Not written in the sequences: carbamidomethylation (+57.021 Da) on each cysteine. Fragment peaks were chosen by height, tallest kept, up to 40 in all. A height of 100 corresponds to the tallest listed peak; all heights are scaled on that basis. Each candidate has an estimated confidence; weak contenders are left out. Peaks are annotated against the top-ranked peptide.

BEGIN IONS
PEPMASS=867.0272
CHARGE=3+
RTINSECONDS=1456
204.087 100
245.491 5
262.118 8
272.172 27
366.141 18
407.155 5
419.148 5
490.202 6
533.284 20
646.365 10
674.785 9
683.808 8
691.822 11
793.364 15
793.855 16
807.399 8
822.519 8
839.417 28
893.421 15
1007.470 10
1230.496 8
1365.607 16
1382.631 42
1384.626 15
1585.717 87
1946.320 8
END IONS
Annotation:
272.172 → y2
533.284 → y5
646.365 → y6
893.421 → y8
1007.470 → y9
262.118 → b2
490.202 → b4
204.087 → HexNAc oxonium
366.141 → HexHexNAc oxonium
691.822 → Y0++
1382.631 → Y0
1585.717 → Y1
Top candidate: FNNNSCLGGFPR + an N-glycan of composition HexNAc2Hex5 (+1216.423 Da) (site open), 0.90
Precursor neutral mass: 2598.060 Da

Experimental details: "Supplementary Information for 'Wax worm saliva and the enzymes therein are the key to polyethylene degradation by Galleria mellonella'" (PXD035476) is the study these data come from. Organism(s): Galleria mellonella. Recorded for this sample: material: saliva; time: larva; medium: beeswax. The enzyme used for digestion was trypsin. The measurements were made on Q Exactive HF.